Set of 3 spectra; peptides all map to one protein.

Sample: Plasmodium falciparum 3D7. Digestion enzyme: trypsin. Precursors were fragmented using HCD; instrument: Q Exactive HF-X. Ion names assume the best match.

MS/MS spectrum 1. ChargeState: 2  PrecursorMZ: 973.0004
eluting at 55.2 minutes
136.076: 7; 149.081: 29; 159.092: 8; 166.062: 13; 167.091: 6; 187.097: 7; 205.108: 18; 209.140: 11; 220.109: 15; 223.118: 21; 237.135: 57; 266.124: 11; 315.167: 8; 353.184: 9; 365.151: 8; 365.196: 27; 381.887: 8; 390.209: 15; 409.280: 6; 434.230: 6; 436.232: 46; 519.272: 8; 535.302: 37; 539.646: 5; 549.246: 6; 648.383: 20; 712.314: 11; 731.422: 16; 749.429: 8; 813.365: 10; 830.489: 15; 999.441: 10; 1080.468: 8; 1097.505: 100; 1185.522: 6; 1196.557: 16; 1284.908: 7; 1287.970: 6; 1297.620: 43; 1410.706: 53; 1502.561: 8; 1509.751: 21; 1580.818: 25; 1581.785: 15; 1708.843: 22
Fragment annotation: imm Y (136.076), a_2 (209.140), b_2 (237.135), HQ internal (266.124), b_3 (365.196), y_3 (390.209), b_4 (436.232), b_5 (535.302), y_9^2 (549.246), b_6 (648.383), b_7-H2O (731.422), b_7 (749.429), b_8-H2O (830.489), y_9-NH3 (1080.468), y_9 (1097.505), y_10 (1196.557), y_11 (1297.620), y_12 (1410.706), y_13 (1509.751), y_14 (1580.818), y_15 (1708.843)
Best match: VHQAVITVPAYFNDSQR 99%

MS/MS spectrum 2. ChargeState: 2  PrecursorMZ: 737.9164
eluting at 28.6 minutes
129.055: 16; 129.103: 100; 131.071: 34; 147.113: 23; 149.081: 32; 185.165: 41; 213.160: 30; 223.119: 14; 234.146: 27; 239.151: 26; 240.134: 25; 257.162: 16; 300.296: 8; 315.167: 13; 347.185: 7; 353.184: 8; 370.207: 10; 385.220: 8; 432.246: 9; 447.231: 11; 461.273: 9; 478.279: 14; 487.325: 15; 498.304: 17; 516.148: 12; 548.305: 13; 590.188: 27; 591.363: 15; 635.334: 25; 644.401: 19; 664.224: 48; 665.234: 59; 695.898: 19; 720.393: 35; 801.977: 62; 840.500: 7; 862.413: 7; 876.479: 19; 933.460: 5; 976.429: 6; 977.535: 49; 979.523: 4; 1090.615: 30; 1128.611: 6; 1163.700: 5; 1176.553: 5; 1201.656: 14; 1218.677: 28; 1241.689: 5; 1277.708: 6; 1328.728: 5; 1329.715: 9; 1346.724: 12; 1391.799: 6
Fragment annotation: y_1-H2O (129.103), y_1 (147.113), y_2 (234.146), b_2-H2O (239.151), b_2-NH3 (240.134), b_2 (257.162), SGGL internal (315.167), QQI internal (370.207), b_3 (385.220), y_5 (461.273), b_4 (498.304), y_6 (548.305), y_7 (635.334), b_7 (840.500), y_9 (876.479), y_10 (977.535), y_11 (1090.615), b_11 (1128.611), y_12-NH3 (1201.656), y_12 (1218.677), b_12 (1241.689), b_13 (1328.728), y_13-NH3 (1329.715), y_13 (1346.724)
Best match: KQQITIQSSGGLSK 99%

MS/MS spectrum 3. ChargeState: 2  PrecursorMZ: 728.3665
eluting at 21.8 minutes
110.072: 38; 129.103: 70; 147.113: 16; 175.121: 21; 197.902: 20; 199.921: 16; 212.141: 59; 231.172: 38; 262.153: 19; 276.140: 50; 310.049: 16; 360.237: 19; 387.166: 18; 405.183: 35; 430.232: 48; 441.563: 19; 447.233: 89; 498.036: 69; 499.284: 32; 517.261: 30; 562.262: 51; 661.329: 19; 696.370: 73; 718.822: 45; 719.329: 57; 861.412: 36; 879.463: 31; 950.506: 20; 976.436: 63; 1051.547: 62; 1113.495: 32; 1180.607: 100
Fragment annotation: y_1-H2O (129.103), y_1 (147.113), b_2-CH4SO (212.141), b_2 (276.140), y_3 (360.237), b_3-H2O (387.166), b_3 (405.183), KETA internal (430.232), parent-CH4SO^2 (696.370), y_7 (879.463), y_8 (950.506), y_9 (1051.547), y_10 (1180.607)
Best match: M(ox)KETAENYLGRK 99%

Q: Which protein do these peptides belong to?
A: Heat shock protein 70 (PF3D7_1134000, Q8II24).

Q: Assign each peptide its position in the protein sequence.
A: MKETAENYLGRK (162-173), VHQAVITVPAYFNDSQR (174-190), KQQITIQSSGGLSK (530-543).

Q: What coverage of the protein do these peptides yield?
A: In residues: 43 of 663, or 6%.